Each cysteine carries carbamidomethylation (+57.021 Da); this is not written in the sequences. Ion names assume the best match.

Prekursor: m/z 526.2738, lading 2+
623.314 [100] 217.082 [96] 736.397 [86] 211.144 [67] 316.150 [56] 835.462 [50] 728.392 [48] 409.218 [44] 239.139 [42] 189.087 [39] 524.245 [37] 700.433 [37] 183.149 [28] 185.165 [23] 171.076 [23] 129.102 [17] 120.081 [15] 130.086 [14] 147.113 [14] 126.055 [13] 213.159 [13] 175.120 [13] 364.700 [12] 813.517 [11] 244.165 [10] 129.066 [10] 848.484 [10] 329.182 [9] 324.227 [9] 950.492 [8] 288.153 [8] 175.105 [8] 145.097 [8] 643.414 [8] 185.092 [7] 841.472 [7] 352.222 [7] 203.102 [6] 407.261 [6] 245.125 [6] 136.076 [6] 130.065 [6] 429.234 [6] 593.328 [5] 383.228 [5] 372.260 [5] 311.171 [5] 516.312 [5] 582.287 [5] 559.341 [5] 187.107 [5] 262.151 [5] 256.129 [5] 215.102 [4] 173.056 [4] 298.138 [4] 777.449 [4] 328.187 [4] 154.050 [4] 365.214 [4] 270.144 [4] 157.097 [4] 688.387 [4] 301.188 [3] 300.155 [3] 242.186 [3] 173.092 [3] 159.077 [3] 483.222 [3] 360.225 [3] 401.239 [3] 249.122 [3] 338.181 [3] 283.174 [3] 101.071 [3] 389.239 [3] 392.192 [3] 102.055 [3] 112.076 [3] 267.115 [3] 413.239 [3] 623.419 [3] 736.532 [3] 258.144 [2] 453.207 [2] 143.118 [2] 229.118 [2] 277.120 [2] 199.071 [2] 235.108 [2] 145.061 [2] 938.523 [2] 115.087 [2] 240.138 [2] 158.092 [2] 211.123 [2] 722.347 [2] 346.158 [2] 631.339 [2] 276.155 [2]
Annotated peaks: 623.314 = y(5) | 217.082 = b(2) | 736.397 = y(6) | 316.150 = b(3) | 835.462 = y(7) | 409.218 = y(3) | 189.087 = a(2) | 524.245 = y(4) | 185.165 = int(VI-CO) | 120.081 = Imm-F | 213.159 = int(VI) | 175.120 = y(1) | 950.492 = y(8) | 288.153 = a(3) | 245.125 = y(2)-NH3 | 429.234 = b(4) | 187.107 = int(DV-CO) | 262.151 = y(2) | 215.102 = int(DV) | 298.138 = b(3)-H2O | 328.187 = int(DVI) | 401.239 = a(4) | 392.192 = y(3)-NH3 | 199.071 = b(2)-H2O | 235.108 = int(FS) | 158.092 = y(1)-NH3
Rank 1: TDVIVDFSR
ID confidence: 99%
Formula: C46H74N12O16
Theoretical neutral mass: 1050.5346 Da
Error: -1.5 ppm
Matched intensity: 51%
Organism: Marchantia polymorpha
Measured neutral mass: 1050.533 Da
Residues whose order the peaks leave open: none
Another precursor seems to contribute: LPIPDGVNVK, charge 2, m/z 526.31; its peaks: 147.113 = y(1) | 211.144 = b(2) | 324.227 = b(3) | 360.225 = y(3) | 516.312 = y(5) | 593.328 = b(6) | 631.339 = y(6) | 728.392 = y(7) | 841.472 = y(8) | 938.523 = y(9)

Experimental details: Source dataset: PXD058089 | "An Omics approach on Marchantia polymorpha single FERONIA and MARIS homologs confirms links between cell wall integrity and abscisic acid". Species: Marchantia polymorpha. Sample conditions: run type: fraction series; material: thallus with rhizoids; pooled conditions: Tak-1, Tak-2, Mpfer-1, Mpmri-1; extract: strong cation exchange fractionation; fraction: SCX fraction 5. The sample was digested using trypsin. Instrument = Q Exactive Plus; fragmentation = HCD.